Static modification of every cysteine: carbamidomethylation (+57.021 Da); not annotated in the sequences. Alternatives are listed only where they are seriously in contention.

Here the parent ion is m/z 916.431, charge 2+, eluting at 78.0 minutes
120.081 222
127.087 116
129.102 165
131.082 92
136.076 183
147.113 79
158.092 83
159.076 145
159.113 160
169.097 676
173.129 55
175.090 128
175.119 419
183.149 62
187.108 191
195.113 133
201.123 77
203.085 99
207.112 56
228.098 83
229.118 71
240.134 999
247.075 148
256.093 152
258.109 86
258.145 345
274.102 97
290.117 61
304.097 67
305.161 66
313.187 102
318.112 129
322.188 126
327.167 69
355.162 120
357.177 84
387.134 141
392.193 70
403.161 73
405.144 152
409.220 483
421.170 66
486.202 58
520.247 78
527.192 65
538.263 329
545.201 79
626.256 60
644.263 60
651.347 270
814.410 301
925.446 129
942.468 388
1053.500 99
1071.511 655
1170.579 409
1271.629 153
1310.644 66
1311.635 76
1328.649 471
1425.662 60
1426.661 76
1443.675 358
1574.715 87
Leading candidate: VSAMDGTVEQYIESFR
Reliability: near certain, 99%
Mods: none
Explained intensity: 87%
Neutral mass: 1830.847 Da
Residues whose order the peaks leave open: V1-S2
Ion assignments: 120.081 -> imm(F), 131.082 -> internal SA-CO, 136.076 -> imm(Y), 158.092 -> y1-NH3, 159.076 -> internal SA, 159.113 -> a2, 169.097 -> b2-H2O, 173.129 -> internal TV-CO, 175.090 -> internal AM-CO, 175.119 -> y1, 187.108 -> b2, 201.123 -> internal TV, 203.085 -> internal AM, 229.118 -> internal VE, 240.134 -> b3-H2O, 247.075 -> internal MD, 256.093 -> internal DGT-H2O, 258.109 -> internal EQ, 258.145 -> b3, 274.102 -> internal DGT, 290.117 -> internal SAM, 304.097 -> internal MDG, 305.161 -> y2-NH3, 318.112 -> internal AMD, 322.188 -> y2, 357.177 -> internal VEQ, 392.193 -> y3-NH3, 403.161 -> internal EQY-H2O, 405.144 -> internal SAMD, 409.220 -> y3, 421.170 -> internal EQY, 486.202 -> b5-H2O, 520.247 -> y4-H2O, 538.263 -> y4, 651.347 -> y5, 814.410 -> y6, 925.446 -> y7-NH3, 942.468 -> y7, 1053.500 -> y8-H2O, 1071.511 -> y8, 1170.579 -> y9, 1271.629 -> y10, 1310.644 -> y11-H2O, 1328.649 -> y11, 1425.662 -> y12-H2O, 1426.661 -> y12-NH3, 1443.675 -> y12, 1574.715 -> y13

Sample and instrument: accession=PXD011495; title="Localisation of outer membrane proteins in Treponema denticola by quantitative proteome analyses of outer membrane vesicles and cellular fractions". Organism(s): Treponema denticola ATCC 35405. Experimental condition: strain: ATCC 35405. Protease for the digest: trypsin. The measurements used Q Exactive as the mass spectrometer and HCD for fragmentation.